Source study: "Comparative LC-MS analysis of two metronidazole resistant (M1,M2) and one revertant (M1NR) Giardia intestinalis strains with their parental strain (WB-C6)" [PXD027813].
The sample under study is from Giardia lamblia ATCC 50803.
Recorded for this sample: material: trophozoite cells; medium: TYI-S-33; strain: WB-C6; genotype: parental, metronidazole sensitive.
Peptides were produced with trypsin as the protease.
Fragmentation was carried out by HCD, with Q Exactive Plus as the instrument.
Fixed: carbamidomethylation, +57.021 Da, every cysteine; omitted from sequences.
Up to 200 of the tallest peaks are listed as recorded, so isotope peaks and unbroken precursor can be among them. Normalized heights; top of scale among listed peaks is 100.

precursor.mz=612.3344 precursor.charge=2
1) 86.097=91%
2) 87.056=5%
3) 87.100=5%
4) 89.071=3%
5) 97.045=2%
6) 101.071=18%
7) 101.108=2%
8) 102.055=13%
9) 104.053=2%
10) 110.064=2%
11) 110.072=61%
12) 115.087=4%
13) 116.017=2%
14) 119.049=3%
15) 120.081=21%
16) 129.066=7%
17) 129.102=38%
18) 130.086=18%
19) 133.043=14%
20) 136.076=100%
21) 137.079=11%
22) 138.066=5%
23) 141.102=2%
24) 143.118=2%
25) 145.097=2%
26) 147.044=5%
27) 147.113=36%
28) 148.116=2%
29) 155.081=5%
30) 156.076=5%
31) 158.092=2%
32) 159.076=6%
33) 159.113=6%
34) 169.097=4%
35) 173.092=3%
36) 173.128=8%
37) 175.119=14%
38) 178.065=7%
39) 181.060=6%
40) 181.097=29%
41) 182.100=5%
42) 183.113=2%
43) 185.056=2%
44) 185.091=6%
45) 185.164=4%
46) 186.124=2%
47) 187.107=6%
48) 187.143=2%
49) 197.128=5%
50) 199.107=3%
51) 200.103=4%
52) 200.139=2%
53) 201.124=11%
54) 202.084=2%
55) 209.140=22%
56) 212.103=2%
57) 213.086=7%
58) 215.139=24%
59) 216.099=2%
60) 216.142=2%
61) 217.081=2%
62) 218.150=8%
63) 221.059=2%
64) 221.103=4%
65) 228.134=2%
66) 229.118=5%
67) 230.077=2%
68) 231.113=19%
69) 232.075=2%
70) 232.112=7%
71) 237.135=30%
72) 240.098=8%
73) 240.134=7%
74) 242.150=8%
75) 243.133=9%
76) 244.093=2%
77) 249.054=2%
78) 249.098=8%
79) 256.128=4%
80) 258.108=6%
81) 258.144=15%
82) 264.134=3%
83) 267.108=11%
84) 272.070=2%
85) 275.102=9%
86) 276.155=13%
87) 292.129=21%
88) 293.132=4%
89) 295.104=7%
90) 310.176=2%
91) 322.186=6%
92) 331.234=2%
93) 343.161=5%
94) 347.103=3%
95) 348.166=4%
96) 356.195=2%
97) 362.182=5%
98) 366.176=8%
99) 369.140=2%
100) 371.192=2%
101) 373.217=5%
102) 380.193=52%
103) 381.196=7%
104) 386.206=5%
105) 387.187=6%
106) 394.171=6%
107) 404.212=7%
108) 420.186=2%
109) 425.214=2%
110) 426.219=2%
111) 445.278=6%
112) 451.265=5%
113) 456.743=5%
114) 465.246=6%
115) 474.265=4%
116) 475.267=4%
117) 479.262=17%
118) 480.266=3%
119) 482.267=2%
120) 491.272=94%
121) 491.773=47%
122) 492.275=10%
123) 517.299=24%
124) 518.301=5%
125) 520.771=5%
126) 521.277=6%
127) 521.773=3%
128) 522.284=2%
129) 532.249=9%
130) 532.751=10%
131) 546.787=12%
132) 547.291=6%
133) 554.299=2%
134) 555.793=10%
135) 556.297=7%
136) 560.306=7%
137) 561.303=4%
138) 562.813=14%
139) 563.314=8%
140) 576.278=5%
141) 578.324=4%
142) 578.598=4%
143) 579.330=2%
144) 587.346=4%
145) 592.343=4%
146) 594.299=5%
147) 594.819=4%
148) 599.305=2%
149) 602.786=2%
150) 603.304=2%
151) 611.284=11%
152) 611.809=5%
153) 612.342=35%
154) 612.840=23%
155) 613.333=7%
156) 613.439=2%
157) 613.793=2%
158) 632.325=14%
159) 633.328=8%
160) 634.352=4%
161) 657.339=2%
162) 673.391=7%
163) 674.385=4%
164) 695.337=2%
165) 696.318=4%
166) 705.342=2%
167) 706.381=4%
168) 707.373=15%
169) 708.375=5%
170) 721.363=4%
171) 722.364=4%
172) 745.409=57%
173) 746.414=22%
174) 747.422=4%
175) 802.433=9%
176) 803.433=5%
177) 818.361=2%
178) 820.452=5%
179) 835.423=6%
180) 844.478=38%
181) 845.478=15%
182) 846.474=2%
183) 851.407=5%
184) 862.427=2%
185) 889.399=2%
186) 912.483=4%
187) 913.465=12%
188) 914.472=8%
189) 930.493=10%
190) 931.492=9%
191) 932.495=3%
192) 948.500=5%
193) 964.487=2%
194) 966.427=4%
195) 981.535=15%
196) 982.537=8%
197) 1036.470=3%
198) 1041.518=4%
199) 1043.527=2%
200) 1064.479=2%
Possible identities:
  IEHVLDLQEK (99%)
Modifications: none; Formula: C54H90N14O18; Precursor mass error: -1.2 ppm; Cleavages seen: 9 of 9; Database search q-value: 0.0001; Species: Giardia intestinalis; Precursor neutral mass: 1222.654 Da; Residues whose order the peaks leave open: none
Labelled peaks: 147.113 -> y1, 276.155 -> y2, 404.212 -> y3, 517.299 -> y4, 632.325 -> y5, 745.409 -> y6, 844.478 -> y7, 981.535 -> y8, 491.272 -> y8++, 555.793 -> y9++, 243.133 -> b2, 380.193 -> b3, 479.262 -> b4, 592.343 -> b5, 707.373 -> b6, 820.452 -> b7, 129.102 -> y1-H2O, 130.086 -> y1-NH3, 258.144 -> y2-H2O, 386.206 -> y3-H2O, 387.187 -> y3-NH3, 482.267 -> y8-H2O++, 546.787 -> y9-H2O++, 362.182 -> b3-H2O, 930.493 -> b8-H2O, 215.139 -> a2, 451.265 -> a4, 201.124 -> internal-LD-CO, 209.140 -> internal-HV-CO, 229.118 -> internal-LD, 237.135 -> internal-HV, 240.098 -> internal-QE-H2O, 242.150 -> internal-LQ, 249.098 -> internal-EH-H2O, 258.108 -> internal-QE, 267.108 -> internal-EH, 348.166 -> internal-EHV-H2O, 366.176 -> internal-EHV, 371.192 -> internal-LQE, 465.246 -> internal-HVLD, 86.097 -> imm. L/I, 101.071 -> imm. Q, 101.108 -> imm. K, 102.055 -> imm. E, 110.072 -> imm. H, 87.100 -> imm. L/I iso1, 148.116 -> y1 iso1, 216.142 -> a2 iso1, 381.196 -> b3 iso1, 480.266 -> b4 iso1, 491.773 -> y8++ iso1, 492.275 -> y8++ iso2, 518.301 -> y4 iso1, 547.291 -> y9-H2O++ iso1, 556.297 -> y9++ iso1, 633.328 -> y5 iso1, 708.375 -> b6 iso1, 746.414 -> y6 iso1, 747.422 -> y6 iso2, 845.478 -> y7 iso1, 931.492 -> b8-H2O iso1, 932.495 -> b8-H2O iso2, 982.537 -> y8 iso1